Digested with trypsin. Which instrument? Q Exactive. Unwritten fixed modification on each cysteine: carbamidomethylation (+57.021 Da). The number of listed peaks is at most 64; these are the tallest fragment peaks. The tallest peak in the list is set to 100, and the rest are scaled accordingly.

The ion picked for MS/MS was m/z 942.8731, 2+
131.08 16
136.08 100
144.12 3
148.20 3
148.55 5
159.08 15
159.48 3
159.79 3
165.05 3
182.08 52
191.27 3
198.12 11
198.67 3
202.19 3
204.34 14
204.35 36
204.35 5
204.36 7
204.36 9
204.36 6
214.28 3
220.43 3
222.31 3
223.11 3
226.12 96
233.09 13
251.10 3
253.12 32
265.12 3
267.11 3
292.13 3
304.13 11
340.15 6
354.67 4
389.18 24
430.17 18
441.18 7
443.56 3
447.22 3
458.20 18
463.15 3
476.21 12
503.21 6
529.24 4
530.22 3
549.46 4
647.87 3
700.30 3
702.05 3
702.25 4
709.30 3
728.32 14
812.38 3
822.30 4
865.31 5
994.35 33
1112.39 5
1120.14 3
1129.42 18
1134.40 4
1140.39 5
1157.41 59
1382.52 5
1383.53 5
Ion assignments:
182.08  y1
253.12  y2
340.15  y3
503.21  y4
728.32  y6
430.17  b3
822.30  b6
994.35  b8
1157.41  b9
1382.52  b11
1140.39  b9-NH3
265.12  a2
1129.42  a9
131.08  internal-SA-CO
159.08  internal-SA
198.12  internal-PQ-CO
223.11  internal-YS-CO
226.12  internal-PQ
233.09  internal-YS-H2O
251.10  internal-YS
267.11  internal-EH
292.13  internal-QY
389.18  internal-YPQ
476.21  internal-PQYS
136.08  imm Y
1383.53  b11 isotope
First choice: YEHYDNGDYPQYSAY - very strong, 99%
Modifications: none
Chemical formula: C86H105N19O30
Theoretical neutral mass: 1883.7275 Da
Bonds covered: 8 of 14